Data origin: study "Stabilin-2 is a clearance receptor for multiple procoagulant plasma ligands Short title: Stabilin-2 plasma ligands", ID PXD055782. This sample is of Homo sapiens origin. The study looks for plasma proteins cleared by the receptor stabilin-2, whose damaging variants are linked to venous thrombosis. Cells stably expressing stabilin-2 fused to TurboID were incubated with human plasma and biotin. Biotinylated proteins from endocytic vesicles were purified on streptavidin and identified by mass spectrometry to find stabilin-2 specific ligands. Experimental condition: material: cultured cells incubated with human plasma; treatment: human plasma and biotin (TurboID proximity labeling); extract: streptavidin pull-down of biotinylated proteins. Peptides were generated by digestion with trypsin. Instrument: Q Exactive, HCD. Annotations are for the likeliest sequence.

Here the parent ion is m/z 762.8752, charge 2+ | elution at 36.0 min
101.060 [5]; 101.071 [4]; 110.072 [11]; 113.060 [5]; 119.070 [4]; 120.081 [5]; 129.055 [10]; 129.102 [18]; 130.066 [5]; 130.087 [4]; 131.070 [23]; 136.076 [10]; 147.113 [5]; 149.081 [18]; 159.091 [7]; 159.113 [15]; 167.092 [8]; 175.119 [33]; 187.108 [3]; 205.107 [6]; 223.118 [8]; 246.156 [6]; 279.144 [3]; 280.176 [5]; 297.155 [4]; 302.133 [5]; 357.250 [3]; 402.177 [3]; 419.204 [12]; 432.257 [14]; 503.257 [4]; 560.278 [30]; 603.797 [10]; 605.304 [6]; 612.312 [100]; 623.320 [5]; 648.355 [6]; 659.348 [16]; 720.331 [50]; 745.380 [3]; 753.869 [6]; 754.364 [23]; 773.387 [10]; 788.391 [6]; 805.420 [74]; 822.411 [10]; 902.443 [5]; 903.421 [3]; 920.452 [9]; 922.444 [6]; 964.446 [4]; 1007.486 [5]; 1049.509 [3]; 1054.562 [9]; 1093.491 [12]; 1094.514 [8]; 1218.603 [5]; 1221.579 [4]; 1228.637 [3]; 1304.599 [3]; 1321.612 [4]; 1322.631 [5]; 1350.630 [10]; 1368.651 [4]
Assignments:
m/z 175.119: y(1) +R
m/z 432.257: y(3) +KE
m/z 805.420: y(6) +PFE
m/z 920.452: y(7) +D
m/z 612.312: y(9)++ +FR
m/z 187.108: b(2) +SV
m/z 302.133: b(3) +D
m/z 605.304: b(5) +FR
m/z 720.331: b(6) +D
m/z 964.446: b(8) +PF
m/z 1093.491: b(9) +E
m/z 1221.579: b(10) +K
m/z 1350.630: b(11) +E
m/z 788.391: y(6)-NH3
m/z 902.443: y(7)-H2O
m/z 903.421: y(7)-NH3
m/z 603.797: y(9)-NH3++
m/z 1321.612: y(10)-NH3
m/z 159.113: a(2)
m/z 1322.631: a(11)
m/z 753.869: p-H2O++
m/z 754.364: p-NH3++
m/z 419.204: internal DFR
m/z 120.081: F immonium
Candidate peptides: {"SVDFRDPFEKER": "very high"}
Modifications: none
Elemental formula: C67H101N19O22
Error: -0.7 ppm
Matched intensity: 58%
Bonds covered: 8 of 11
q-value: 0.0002
From protein: E3 ubiquitin-protein ligase RBBP6 (RBBP6, Q7Z6E9)
Organism: Homo sapiens
Residues whose order the peaks leave open: S1-V2, F4-R5, P7-F8